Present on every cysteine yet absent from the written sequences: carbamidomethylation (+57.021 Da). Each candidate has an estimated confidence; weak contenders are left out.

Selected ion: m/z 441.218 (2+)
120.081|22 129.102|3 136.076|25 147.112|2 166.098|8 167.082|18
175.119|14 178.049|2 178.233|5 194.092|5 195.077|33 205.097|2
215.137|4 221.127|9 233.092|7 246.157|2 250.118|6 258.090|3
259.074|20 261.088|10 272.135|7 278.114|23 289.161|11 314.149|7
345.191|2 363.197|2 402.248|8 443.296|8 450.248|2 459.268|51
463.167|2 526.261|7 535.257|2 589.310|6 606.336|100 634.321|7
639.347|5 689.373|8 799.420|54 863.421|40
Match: QM(+15.99)FGLNR [0.99]
Chemical formula: C37H60N12O11S | Calculated monoisotopic mass: 880.4225 Da | Protein match: Cysteine proteinase 15A-like (LOC113491911, A0A7E5V9F9) | Neutral mass: 880.421 Da | Order not shown by the fragments: Q1-M2
Marked peaks: 120.081 imm. F | 175.119 y_1 | 205.097 int. FG | 258.090 b_2-H2O | 259.074 b_2-NH3 | 272.135 y_2-NH3 | 289.161 y_2 | 402.248 y_3 | 459.268 y_4 | 463.167 b_4-NH3 | 589.310 y_5-NH3 | 606.336 y_5 | 689.373 y_6-CH4SO

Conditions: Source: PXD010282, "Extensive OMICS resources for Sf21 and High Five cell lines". Organisms in this study: Spodoptera frugiperda and Trichoplusia ni. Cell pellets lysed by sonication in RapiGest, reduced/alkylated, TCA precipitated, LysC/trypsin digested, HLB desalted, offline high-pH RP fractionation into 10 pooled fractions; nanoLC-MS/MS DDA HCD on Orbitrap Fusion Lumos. Conditions of this sample: strain: High Five; material: cells; extract: tryptic peptides, high pH reversed-phase prefractionated; method: MaxQuant Andromeda peak list, HCD FTMS. The digest was prepared with trypsin. Fragment peaks have been charge-reduced to 1+ wherever their charge could be determined.